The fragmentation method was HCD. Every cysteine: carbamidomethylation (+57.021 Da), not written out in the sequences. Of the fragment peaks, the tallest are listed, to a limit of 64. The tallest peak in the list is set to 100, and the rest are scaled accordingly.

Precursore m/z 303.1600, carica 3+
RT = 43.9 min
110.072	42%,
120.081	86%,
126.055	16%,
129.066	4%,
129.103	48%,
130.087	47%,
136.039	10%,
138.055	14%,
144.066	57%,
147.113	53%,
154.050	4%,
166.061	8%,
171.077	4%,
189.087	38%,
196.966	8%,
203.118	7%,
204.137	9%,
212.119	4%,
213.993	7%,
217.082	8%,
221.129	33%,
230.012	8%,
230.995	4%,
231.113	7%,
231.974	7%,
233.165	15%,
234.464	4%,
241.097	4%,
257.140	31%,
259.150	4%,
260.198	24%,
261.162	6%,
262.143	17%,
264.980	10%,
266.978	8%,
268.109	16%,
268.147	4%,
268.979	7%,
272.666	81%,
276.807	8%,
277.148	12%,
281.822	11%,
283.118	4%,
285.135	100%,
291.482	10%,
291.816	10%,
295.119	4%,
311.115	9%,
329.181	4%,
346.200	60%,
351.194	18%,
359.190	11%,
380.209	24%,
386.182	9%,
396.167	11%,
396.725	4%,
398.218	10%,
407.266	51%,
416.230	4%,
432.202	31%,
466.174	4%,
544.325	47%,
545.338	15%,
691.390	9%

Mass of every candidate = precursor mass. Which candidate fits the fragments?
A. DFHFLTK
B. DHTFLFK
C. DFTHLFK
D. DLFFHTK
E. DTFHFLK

E. Matched b and y fragment ions: 2 for A, 4 for B, 6 for C, 2 for D and 10 for E.

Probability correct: 99%
Annotation:
110.07	H immonium
120.08	F immonium
129.10	y1-H2O
130.09	y1-NH3
147.11	y1
189.09	a2
204.14	y3 2+
217.08	b2
233.17	int. FL-CO
257.14	int. FH-CO
260.20	y2
261.16	int. FL
272.67	y4 2+
285.14	int. FH
346.20	y5 2+
386.18	int. TFH
396.73	y6 2+
398.22	int. HFL
407.27	y3
432.20	int. FHF
544.33	y4
691.39	y5